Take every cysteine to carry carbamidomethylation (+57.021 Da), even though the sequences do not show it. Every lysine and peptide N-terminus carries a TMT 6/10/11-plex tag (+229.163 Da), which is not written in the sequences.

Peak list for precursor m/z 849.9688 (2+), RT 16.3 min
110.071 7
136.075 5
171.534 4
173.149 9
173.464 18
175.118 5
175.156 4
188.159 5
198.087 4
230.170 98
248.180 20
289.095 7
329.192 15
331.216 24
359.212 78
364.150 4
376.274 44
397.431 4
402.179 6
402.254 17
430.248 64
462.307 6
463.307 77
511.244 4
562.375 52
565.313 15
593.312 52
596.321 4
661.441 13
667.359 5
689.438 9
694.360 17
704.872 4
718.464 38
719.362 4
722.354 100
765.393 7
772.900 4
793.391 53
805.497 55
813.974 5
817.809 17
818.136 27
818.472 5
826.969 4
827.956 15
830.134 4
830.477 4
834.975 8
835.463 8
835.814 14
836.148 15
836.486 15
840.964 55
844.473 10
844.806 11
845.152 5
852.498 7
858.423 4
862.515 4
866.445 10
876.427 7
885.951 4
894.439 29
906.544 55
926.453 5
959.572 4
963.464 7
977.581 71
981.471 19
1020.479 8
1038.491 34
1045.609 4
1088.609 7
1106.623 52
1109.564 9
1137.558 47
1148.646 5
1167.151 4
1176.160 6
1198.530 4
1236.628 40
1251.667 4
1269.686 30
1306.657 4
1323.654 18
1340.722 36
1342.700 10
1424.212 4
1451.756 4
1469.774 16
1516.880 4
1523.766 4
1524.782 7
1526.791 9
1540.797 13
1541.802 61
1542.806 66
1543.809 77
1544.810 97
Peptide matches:
  EAYEATSGVVSK, probability 0.99
Share of listed intensity explained: 65% | From protein: Mitochondrial import inner membrane translocase subunit TIM44 (CTHT_0056450, G0SC98) | Location: 184-195 | Species: Chaetomium thermophilum | Precursor neutral mass: 1697.923 Da
Peak annotations:
Imm-Y 136.08
intact tag 230.17
a1 331.22
b1 359.21
internal AYE 364.15
y1 376.27
a2 402.25
b2 430.25
y2 463.31
y3 562.38
a3 565.31
b3 593.31
y4 661.44
a4 694.36
y5 718.46
b4 722.35
a5 765.39
b5 793.39
y6 805.50
precursor-H2O²⁺ 840.96
a6 866.45
b6-H2O 876.43
b6 894.44
y7 906.54
y8-H2O 959.57
b7-H2O 963.46
y8 977.58
b7 981.47
b8-H2O 1020.48
b8 1038.49
y9-H2O 1088.61
y9 1106.62
a9 1109.56
b9 1137.56
b10 1236.63
y10-H2O 1251.67
y10 1269.69
b11 1323.65
y11 1340.72

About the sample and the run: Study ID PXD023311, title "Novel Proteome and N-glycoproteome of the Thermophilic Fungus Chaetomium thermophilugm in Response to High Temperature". Organism of origin: Thermochaetoides thermophila. Experimental condition: strain: CGMCC 3.17990; material: mycelium; medium: CCM medium; time: 3 days growth; temperature: 30, 50 and 55 °C mixed in one TMT set; fraction: 13. Cleavage enzyme: trypsin. These are HCD spectra acquired on Q Exactive Plus.